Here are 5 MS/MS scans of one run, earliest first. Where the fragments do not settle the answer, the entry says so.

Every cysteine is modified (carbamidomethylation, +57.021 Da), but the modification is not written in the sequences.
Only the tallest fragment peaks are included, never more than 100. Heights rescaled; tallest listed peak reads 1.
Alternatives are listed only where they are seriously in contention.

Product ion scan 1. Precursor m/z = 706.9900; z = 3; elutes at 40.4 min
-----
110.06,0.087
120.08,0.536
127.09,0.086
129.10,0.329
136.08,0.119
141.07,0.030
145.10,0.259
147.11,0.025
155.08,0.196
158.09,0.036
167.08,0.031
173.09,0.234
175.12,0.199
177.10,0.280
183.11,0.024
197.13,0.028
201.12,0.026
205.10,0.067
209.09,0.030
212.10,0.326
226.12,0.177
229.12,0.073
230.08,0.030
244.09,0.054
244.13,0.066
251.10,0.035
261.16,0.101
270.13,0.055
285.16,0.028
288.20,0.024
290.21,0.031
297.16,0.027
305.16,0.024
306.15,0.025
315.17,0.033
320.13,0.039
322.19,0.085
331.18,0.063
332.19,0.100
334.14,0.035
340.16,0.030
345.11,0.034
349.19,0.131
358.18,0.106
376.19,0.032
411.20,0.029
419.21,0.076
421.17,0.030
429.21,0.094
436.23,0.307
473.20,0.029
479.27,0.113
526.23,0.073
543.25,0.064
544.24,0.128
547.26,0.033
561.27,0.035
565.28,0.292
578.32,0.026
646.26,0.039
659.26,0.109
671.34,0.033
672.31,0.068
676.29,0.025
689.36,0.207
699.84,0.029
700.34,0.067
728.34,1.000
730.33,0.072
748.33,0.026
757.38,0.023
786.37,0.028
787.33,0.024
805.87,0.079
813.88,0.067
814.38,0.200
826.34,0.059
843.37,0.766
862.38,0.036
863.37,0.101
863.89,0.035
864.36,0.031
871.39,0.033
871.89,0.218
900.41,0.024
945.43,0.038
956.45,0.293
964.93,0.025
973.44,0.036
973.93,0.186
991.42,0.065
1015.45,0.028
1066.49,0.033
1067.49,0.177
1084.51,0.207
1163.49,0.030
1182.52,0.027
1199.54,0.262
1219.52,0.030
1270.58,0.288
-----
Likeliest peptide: ATGFDGGN(+0.98)KADQLDYENFR 80%; ATGFDGGNKADQLDYENFR with an M+1 precursor 10%
Organism: Homo sapiens
Peak labels (first sequence):
120.08,immonium F
136.08,immonium Y
145.10,a2
155.08,b2-18
158.09,y1-17
173.09,b2
175.12,y1
177.10,int. GF-28
201.12,int. LD-28
205.10,int. GF
212.10,b3-18
229.12,int. LD
230.08,int. DGG
244.09,int. DQ
244.13,int. N(+0.98)K
305.16,y2-17
306.15,int. TGF
315.17,int. N(+0.98)KA
320.13,int. GFD
322.19,y2
345.11,int. DGGN(+0.98)
358.18,int. GGN(+0.98)K
419.21,y3-17
421.17,int. TGFD
436.23,y3
547.26,y4-18
565.28,y4
699.84,y11(2+)
728.34,y5
814.38,y14(2+)
826.34,y6-17
843.37,y6
863.37,y15-17(2+)
871.89,y15(2+)
945.43,y16(2+)
956.45,y7
964.93,y17-18(2+)
973.93,y17(2+)
1015.45,y18-18(2+)
1066.49,y8-18
1067.49,y8-17
1084.51,y8
1163.49,b12
1182.52,y9-17
1199.54,y9
1270.58,y10

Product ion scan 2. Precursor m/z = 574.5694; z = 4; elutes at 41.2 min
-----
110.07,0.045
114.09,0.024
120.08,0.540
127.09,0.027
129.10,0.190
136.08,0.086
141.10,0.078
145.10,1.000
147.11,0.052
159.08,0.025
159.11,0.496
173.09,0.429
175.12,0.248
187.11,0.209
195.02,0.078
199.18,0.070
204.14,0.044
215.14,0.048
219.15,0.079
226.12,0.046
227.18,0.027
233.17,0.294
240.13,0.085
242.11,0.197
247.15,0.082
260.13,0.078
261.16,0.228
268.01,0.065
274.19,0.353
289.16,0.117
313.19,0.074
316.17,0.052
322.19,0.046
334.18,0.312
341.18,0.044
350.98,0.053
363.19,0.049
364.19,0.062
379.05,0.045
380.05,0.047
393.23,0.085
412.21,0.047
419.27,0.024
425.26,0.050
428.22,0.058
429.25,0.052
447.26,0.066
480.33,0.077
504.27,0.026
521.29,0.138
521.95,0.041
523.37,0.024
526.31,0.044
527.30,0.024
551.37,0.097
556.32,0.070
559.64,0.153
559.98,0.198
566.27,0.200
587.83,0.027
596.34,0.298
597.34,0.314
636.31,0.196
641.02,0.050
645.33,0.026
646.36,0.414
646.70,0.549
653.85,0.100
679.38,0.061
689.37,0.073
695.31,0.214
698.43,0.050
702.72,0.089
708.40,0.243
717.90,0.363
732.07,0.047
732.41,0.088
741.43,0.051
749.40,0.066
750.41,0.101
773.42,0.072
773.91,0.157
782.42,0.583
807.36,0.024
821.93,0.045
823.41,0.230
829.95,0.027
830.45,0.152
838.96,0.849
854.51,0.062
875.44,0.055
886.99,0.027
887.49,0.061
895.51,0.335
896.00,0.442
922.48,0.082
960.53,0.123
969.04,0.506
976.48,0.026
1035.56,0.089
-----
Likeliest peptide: TASVFLLEKDRLVKENNYR 99%
Modifications: none; Organism: Homo sapiens
Peak labels:
120.08,immonium F
136.08,immonium Y
145.10,a2
159.08,int. AS
159.11,int. SV-28
173.09,b2
175.12,y1
187.11,int. SV
199.18,int. LL-28
219.15,int. VF-28
227.18,int. LL
233.17,int. FL-28
242.11,b3-18
247.15,int. VF
260.13,b3
261.16,int. FL
316.17,int. SVF-18
334.18,int. SVF
341.18,b4-18
412.21,y6(2+)
447.26,int. SVFL
521.95,y12(3+)
559.64,y13(3+)
559.98,y13(3+) iso1
566.27,y4
587.83,y9-17(2+)
596.34,y9(2+)
597.34,y14(3+)
646.36,y15(3+)
646.70,y15(3+) iso1
653.85,y10(2+)
679.38,y16(3+)
695.31,y5
708.40,y17(3+)
717.90,y11(2+)
732.07,y18(3+)
732.41,y18(3+) iso1
773.42,y12-18(2+)
773.91,y12-17(2+)
782.42,y12(2+)
823.41,y6
829.95,y13-18(2+)
830.45,y13-17(2+)
838.96,y13(2+)
886.99,y14-17(2+)
895.51,y14(2+)
896.00,y14(2+) iso1
922.48,y7
960.53,y15-17(2+)
969.04,y15(2+)
1035.56,y8

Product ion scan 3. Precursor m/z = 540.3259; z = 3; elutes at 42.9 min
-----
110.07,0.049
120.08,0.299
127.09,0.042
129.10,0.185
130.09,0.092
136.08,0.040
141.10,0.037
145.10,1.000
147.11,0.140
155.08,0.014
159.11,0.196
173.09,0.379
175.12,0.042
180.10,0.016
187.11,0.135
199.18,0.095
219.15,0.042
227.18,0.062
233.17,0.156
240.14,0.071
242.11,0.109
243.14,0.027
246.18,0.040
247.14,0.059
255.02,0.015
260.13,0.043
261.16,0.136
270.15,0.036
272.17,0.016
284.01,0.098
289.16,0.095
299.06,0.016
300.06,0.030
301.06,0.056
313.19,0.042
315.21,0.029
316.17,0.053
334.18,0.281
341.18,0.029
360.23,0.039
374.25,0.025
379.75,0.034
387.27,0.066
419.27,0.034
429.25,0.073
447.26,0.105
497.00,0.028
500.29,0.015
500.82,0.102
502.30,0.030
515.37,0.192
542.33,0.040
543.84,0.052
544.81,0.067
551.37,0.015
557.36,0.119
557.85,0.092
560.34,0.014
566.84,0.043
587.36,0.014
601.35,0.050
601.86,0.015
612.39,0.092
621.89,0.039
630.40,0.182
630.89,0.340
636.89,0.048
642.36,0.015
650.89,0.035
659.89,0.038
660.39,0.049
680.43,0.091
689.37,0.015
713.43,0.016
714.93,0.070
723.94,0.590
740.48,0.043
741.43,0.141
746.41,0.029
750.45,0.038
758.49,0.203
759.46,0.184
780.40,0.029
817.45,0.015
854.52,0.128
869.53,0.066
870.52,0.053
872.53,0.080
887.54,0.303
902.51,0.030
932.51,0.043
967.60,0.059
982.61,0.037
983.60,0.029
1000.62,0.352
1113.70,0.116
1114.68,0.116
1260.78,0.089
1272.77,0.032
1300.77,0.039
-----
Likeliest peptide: TASVFLLEKDRLVK 99%
Modifications: none; Organism: Homo sapiens
Peak labels:
120.08,immonium F
129.10,y1-18
130.09,y1-17
145.10,a2
147.11,y1
155.08,b2-18
159.11,int. SV-28
173.09,b2
187.11,int. SV
199.18,int. LL-28
219.15,int. VF-28
227.18,int. LL
233.17,int. FL-28
242.11,b3-18
243.14,int. LE
246.18,y2
247.14,int. VF
260.13,b3
261.16,int. FL
316.17,int. SVF-18
334.18,int. SVF
341.18,b4-18
360.23,int. VFL
374.25,int. FLL
379.75,y6(2+)
447.26,int. SVFL
500.82,y8(2+)
515.37,y4
557.36,y9(2+)
612.39,y5-18
621.89,y10-18(2+)
630.40,y5
630.89,y10(2+)
680.43,y11(2+)
714.93,y12-18(2+)
723.94,y12(2+)
740.48,y6-18
750.45,y13-18(2+)
758.49,y6
759.46,y13(2+)
869.53,y7-18
887.54,y7
982.61,y8-18
983.60,y8-17
1000.62,y8
1113.70,y9
1260.78,y10

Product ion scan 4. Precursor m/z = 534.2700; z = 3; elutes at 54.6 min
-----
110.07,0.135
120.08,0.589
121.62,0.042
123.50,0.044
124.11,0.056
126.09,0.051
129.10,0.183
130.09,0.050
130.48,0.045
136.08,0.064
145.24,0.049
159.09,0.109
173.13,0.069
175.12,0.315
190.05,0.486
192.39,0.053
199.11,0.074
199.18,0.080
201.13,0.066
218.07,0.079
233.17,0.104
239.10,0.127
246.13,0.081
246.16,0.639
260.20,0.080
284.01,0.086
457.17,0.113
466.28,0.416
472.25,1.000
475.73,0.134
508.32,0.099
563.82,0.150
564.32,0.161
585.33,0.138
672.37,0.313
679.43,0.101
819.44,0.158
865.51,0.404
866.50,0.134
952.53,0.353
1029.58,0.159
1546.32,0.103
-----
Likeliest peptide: (+42.01)-M(+15.99)SPTPPLFSLPEAR 90%
Modifications: acetylation on the N-terminus and oxidation on M1; Organism: Homo sapiens
Peak labels:
120.08,immonium F
173.13,int. SL-28
175.12,y1
190.05,b1
199.11,int. PT
201.13,int. SL
246.16,y2
457.17,b4-18
472.25,y4
563.82,y10(2+)
564.32,y10(2+) iso1
585.33,y5
672.37,y6
819.44,y7
1029.58,y9

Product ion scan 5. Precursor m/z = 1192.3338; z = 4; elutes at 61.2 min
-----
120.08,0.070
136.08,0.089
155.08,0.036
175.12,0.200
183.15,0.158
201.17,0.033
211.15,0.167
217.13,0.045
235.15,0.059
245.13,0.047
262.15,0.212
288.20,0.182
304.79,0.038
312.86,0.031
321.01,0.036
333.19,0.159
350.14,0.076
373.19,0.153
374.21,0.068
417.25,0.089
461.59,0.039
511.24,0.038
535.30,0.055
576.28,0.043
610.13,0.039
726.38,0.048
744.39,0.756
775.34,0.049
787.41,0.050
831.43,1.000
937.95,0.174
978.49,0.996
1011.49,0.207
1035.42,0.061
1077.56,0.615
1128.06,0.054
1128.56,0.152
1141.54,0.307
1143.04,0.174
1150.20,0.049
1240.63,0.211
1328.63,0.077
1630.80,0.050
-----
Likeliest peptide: RGEESSEMEQISIIERFPYPFQVVYDEGPLYVFSPTEELR 90%
Modifications: none; Organism: Homo sapiens
Peak labels:
120.08,immonium F
136.08,immonium Y
155.08,int. GP
175.12,y1
183.15,int. PL-28
211.15,int. PL
217.13,int. FP-28
245.13,int. FP
288.20,y2
373.19,int. PFQ
374.21,int. PLY
417.25,y3
726.38,y6-18
744.39,y6
775.34,b7
831.43,y7
937.95,b16(2+)
978.49,y8
1011.49,b17(2+)
1035.42,b9
1077.56,y9
1141.54,b19(2+)
1240.63,y10

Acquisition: The sample is from Homo sapiens. enzyme=trypsin. Fragmentation: HCD.